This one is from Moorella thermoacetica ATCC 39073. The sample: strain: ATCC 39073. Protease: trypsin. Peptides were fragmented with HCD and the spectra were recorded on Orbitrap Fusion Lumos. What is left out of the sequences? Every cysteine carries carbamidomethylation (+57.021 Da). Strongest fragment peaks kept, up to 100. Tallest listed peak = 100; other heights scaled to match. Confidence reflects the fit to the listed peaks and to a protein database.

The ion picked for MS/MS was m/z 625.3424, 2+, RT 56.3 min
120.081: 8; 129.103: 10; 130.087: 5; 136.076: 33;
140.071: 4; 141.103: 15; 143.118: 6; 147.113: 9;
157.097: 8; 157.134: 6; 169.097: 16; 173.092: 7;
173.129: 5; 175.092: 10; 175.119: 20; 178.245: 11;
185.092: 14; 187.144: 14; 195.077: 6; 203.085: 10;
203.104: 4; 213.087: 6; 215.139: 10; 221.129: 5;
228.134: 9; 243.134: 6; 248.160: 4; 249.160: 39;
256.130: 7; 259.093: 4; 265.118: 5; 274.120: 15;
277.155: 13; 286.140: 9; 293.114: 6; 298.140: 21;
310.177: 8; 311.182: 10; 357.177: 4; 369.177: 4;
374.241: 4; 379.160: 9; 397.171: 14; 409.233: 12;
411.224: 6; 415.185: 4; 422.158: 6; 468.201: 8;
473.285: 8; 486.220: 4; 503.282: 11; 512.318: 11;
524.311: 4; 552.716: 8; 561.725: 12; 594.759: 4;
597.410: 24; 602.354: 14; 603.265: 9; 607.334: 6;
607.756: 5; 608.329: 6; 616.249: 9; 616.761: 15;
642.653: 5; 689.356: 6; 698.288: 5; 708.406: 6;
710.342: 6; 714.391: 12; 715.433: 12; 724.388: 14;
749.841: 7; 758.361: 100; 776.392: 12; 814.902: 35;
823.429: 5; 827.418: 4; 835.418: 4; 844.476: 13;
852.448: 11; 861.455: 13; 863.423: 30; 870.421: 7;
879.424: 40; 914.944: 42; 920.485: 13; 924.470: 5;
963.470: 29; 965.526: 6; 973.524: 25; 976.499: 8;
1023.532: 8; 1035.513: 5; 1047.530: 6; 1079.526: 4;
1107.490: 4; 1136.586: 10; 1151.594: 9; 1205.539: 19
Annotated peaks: 129.10: y1-H2O | 130.09: y1-NH3 | 136.08: Y immonium | 147.11: y1 | 249.16: a2 | 277.16: b2 | 374.24: y3 | 503.28: y4 | 602.35: y5 | 715.43: y6 | 844.48: y7 | 973.52: y8 | 1136.59: y9
Leading candidate: IYEEIVEQVK
Confidence: 0.90
Molecular formula: C57H92N12O19
Precursor error: +8.1 ppm
Explained intensity: 17%
Bond coverage: 8 of 9
Observed mass: 1248.670 Da
Order not shown by the fragments: Q8-V9
Likely co-fragmented peptide: VGELQAEYLTK (2+, m/z 625.84): 157.10: b2 | 248.16: y2 | 286.14: b3 | 524.31: y4 | 724.39: y6 | 852.45: y7 | 965.53: y8 | 1151.59: y10